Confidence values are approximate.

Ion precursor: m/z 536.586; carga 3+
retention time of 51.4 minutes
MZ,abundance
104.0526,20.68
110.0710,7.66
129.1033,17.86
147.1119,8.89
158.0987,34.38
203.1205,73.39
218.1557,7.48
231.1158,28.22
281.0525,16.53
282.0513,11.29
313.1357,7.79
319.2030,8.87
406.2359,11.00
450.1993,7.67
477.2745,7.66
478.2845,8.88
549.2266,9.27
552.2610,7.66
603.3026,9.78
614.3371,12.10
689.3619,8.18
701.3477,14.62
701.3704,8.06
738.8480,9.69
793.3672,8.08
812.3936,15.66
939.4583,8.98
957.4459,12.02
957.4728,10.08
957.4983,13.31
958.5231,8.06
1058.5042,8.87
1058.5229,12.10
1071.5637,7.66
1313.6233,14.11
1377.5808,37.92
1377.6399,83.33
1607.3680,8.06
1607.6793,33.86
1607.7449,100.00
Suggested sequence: MVGDM(+15.99)TGAQSHASTAK, 98%
PTMs: oxidation on M5
Chemical formula: C63H106N20O25S2
Monoisotopic mass: 1606.7079 Da
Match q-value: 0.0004
From protein: Interferon induced transmembrane protein 6 (Ifitm6, A0A1B0GS75)
Location: 79-94
Observed mass: 1606.736 Da
Order not shown by the fragments: G3-D4, G7-Q9
Explained peaks: 1607.7449 precursor, 203.1205 a2, 1377.5808 y14, 231.1158 b2, 104.0526 imm. M, 129.1033 y1-H2O, 812.3936 y8-NH3, 701.3477 y7, 1313.6233 y14-CH4SO, 614.3371 y6, 1058.5229 y11, 406.2359 y4, 957.4728 y10, 603.3026 y12++, 738.8480 y15++, 939.4583 y10-H2O, 147.1119 y1, 319.2030 y3, 110.0710 imm. H, 477.2745 y5, 218.1557 y2

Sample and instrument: Source species: Mus musculus. The sample: material: bone marrow Mac1+ Gr1+ cells; genotype: hematopoietic Calr knockout (Mx-cre;Calr f/-). For digestion, trypsin was used. The instrument in this experiment was TripleTOF 5600.